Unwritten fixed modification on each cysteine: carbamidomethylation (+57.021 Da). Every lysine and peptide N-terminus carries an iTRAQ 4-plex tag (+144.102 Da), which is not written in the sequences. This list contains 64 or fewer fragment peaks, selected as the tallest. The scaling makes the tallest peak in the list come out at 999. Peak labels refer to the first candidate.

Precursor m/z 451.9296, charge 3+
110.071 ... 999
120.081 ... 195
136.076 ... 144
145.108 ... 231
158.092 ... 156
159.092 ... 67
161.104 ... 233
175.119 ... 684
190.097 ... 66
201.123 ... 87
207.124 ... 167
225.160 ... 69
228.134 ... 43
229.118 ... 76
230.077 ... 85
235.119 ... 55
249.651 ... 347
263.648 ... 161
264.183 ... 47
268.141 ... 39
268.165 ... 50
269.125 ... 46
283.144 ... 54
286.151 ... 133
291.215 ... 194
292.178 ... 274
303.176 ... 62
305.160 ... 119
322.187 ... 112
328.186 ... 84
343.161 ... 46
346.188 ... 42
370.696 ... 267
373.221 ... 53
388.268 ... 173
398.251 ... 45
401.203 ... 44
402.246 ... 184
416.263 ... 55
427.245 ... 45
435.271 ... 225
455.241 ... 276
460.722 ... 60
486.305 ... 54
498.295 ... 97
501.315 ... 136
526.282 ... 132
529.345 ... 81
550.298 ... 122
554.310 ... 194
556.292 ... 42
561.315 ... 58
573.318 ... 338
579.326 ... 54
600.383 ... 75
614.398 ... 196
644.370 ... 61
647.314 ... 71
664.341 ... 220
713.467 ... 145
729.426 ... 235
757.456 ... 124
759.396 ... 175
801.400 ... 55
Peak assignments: 175.12 = y1 +R, 303.18 = y2 +Q, 402.25 = y3 +V, 501.32 = y4 +V, 614.40 = y5 +L, 729.43 = y6 +D, 292.18 = b1 +F, 263.65 = b3²⁺ +PH, 370.70 = b5²⁺ +VD, 158.09 = y1-NH3, 286.15 = y2-NH3, 264.18 = a1, 498.30 = a3, 201.12 = internal DL-CO, 207.12 = internal PH-CO, 228.13 = internal VQ, 229.12 = internal DL, 235.12 = internal PH, 328.19 = internal VDL, 110.07 = immonium H, 120.08 = immonium F, 145.11 = cleaved tag
Ranking:
* FPHVDLVVQR (0.99)
PTMs: only the fixed ones
Chemical formula: C60[13C]3H100N17[15N]O15
Calculated mass: 1352.7687 Da
Bond coverage: 8 of 9
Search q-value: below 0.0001
Protein match: Protein Niban 1 (Niban1, Q3UW53)
Species: Mus musculus
Measured neutral mass: 1352.767 Da
Order not shown by the fragments: P2-H3

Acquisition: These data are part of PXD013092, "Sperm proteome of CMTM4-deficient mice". The sample comes from Mus musculus. Recorded for this sample: material: sperm; itraq mix: Cmtm4 knockout and wild type. Proteolysis: trypsin. Data acquired on Q Exactive.